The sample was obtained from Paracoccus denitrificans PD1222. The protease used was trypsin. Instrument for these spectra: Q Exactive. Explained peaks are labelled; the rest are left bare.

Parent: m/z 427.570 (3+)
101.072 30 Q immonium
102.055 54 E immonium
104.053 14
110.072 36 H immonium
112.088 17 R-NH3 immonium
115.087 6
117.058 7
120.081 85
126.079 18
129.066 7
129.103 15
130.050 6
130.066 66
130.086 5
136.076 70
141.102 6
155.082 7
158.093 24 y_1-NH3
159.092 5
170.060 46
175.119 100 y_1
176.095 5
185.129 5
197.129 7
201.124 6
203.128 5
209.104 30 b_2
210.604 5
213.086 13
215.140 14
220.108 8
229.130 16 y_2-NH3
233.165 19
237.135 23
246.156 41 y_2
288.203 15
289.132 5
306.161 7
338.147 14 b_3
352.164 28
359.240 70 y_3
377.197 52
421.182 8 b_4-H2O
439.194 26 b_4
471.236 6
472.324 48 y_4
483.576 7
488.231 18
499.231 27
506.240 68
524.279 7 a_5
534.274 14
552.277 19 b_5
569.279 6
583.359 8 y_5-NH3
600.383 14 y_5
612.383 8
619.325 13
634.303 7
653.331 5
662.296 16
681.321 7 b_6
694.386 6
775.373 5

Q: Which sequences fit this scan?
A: AHETLEQLIAR [very strong]